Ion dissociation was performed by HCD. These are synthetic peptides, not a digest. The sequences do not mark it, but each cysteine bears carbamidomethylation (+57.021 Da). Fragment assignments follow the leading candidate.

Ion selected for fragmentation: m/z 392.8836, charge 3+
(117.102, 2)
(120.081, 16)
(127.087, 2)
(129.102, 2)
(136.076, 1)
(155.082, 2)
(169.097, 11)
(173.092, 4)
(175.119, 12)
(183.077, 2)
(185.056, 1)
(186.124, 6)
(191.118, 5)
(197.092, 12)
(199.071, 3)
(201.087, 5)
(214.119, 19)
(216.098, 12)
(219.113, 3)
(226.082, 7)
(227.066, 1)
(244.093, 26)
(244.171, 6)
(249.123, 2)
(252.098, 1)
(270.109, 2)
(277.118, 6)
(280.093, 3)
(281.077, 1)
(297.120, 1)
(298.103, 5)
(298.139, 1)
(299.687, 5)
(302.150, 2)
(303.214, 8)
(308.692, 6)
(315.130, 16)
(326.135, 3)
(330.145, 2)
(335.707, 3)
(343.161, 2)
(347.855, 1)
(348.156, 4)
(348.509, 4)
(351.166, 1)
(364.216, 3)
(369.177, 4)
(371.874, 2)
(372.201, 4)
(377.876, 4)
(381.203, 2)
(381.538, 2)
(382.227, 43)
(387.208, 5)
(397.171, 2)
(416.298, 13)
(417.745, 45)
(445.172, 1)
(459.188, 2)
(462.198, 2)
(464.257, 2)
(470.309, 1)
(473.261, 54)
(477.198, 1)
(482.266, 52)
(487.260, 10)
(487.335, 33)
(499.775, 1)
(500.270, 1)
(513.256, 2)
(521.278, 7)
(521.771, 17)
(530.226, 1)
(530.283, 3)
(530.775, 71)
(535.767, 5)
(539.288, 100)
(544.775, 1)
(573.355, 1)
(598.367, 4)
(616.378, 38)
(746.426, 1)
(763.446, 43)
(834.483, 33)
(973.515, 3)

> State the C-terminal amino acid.
Arginine (R)

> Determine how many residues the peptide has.
Peptide length = 10 residues.

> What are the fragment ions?
175.119,y1+
303.214,y2+
416.298,y3+
487.335,y4+
244.171,y4++
616.378,y5+
308.692,y5++
763.446,y6+
382.227,y6++
834.483,y7+
417.745,y7++
482.266,y8++
539.288,y9++
214.119,b2+
343.161,b3+
470.309,y4-NH3+
598.367,y5-H2O+
299.687,y5-H2O++
746.426,y6-NH3+
473.261,y8-H2O++
530.283,y9-H2O++
530.775,y9-NH3++
197.092,b2-NH3+
326.135,b3-NH3+
397.171,b4-NH3+
186.124,a2+
387.208,parent-NH3+++
173.092,int(EA-CO)
183.077,int(EA-H2O)
191.118,int(AF-CO)
201.087,int(EA)
216.098,int(NE-CO)
219.113,int(AF)
226.082,int(NE-H2O)
244.093,int(NE)
249.123,int(FE-CO)
277.118,int(FE)
297.120,int(NEA-H2O)
315.130,int(NEA)
330.145,int(EAF-H2O)
348.156,int(EAF)
462.198,int(NEAF)
477.198,int(EAFE)
120.081,immonium F

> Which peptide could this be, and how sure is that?
* VNEAFEALKR | 99%